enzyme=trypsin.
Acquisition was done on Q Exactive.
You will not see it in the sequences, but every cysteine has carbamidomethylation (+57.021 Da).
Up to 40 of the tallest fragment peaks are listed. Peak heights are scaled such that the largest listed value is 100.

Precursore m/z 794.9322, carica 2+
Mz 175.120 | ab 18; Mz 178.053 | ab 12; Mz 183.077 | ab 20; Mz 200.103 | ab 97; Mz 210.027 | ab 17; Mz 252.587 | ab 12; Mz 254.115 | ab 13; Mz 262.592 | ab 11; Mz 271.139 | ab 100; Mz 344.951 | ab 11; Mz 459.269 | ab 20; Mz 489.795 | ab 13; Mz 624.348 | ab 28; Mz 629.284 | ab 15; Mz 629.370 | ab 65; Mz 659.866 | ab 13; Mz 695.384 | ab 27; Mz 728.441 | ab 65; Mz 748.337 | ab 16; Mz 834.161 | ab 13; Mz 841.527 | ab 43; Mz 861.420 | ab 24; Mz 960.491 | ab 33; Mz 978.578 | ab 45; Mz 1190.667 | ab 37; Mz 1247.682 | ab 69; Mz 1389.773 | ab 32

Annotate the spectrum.
y1 (175.120) | b2-NH3 (183.077) | b2 (200.103) | b3-NH3 (254.115) | b3 (271.139) | y4 (459.269) | y9(2+) (489.795) | y12(2+) (624.348) | y6 (629.370) | y13(2+) (659.866) | y14(2+) (695.384) | y7 (728.441) | b8 (748.337) | y8 (841.527) | b9 (861.420) | b10 (960.491) | y9 (978.578) | y11 (1190.667) | y12 (1247.682) | y14 (1389.773)

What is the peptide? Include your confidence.
#1 AQAAGPDHLVGLGNLR (99%)

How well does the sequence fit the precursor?
We calculate m/z 794.9313, so the error is +1.1 ppm.

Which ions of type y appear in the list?
y1, y4, y6, y7, y8, y9, y11, y12, y13 and y14.